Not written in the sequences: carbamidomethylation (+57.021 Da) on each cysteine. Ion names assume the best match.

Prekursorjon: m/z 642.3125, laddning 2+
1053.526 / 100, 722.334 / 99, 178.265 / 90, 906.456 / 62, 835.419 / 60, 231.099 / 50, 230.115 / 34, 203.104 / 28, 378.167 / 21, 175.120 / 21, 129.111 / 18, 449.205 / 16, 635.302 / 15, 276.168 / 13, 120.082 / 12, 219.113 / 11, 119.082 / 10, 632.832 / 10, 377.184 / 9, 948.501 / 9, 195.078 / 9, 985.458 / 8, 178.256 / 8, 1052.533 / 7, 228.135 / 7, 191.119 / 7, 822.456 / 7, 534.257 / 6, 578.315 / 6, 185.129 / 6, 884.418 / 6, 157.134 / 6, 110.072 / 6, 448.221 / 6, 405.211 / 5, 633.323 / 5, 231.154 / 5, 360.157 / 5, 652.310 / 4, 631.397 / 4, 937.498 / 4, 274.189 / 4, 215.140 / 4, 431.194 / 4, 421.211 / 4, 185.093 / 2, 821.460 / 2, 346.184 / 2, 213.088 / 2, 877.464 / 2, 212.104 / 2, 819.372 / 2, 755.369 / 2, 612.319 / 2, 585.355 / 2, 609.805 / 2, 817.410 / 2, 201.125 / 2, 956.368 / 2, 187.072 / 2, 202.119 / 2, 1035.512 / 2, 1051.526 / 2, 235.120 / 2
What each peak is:
| m/z | ion |
|---|---|
| 175.120 | y(1) |
| 276.168 | y(2) |
| 405.211 | y(3) |
| 534.257 | y(4) |
| 635.302 | y(5) |
| 722.334 | y(6) |
| 835.419 | y(7) |
| 906.456 | y(8) |
| 1053.526 | y(9) |
| 231.099 | b(2) |
| 378.167 | b(3) |
| 449.205 | b(4) |
| 817.410 | y(7)-H2O |
| 1035.512 | y(9)-H2O |
| 213.088 | b(2)-H2O |
| 360.157 | b(3)-H2O |
| 431.194 | b(4)-H2O |
| 203.104 | a(2) |
| 421.211 | a(4) |
| 157.134 | int. AI-CO |
| 185.129 | int. AI |
| 191.119 | int. FA-CO |
| 201.125 | int. IS |
| 219.113 | int. FA |
| 120.082 | imm(F) |
Top hit: TQ(+0.98)FAISTEETR - 0.98
Molecular formula: C54H86N14O22
Precursor error: +4.9 ppm
Explained intensity: 64%
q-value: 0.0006
Taxon: Rhizobium etli
Residues whose order the peaks leave open: T1-Q2

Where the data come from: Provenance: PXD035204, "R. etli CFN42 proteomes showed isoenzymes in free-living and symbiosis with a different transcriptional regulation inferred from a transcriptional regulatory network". The specimen is from Rhizobium etli CFN 42. The protein sample was treated with trypsin for digestion. MS2 spectra: HCD, acquired on LTQ.